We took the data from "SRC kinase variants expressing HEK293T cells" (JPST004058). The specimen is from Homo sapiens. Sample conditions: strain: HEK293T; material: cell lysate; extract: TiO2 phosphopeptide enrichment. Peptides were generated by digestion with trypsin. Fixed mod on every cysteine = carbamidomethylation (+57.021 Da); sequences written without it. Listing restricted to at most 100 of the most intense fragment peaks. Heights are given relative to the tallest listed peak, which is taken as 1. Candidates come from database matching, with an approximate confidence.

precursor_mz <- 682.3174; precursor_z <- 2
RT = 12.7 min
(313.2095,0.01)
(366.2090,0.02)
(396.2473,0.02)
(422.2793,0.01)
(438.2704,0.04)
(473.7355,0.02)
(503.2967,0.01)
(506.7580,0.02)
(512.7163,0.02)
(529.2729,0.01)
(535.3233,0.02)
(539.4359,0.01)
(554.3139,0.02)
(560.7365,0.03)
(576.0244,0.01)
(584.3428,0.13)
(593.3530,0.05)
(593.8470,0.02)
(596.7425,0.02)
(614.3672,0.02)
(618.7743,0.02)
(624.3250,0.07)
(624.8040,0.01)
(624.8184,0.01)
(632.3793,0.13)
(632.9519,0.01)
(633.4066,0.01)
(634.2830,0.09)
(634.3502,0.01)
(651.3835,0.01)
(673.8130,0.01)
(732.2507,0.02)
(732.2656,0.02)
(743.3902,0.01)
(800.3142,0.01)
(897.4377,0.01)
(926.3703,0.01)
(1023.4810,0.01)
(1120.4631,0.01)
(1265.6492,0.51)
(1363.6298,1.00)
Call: RRT[+79.9663]AS[+79.9663]PPPPPK - firm
Share of listed intensity explained: 56% | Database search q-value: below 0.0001 | Protein: Serine/arginine repetitive matrix protein 1 (SRRM1, Q8IYB3) | Position in protein: 612-622 | Neutral mass: 1362.620 Da
Fragment ions: {"y4": 438.2704, "y5 +P": 535.3233, "y6 +P": 632.3793, "b2 +RR": 313.2095, "b5 +T[+79.9663]AS[+79.9663]": 732.2656, "b7 +PP": 926.3703, "b9 +PP": 1120.4631, "b9^2+": 560.7365, "b3-98": 396.2473, "b5-98": 634.2830, "precursor-17^2+": 673.8130, "precursor": 1363.6298}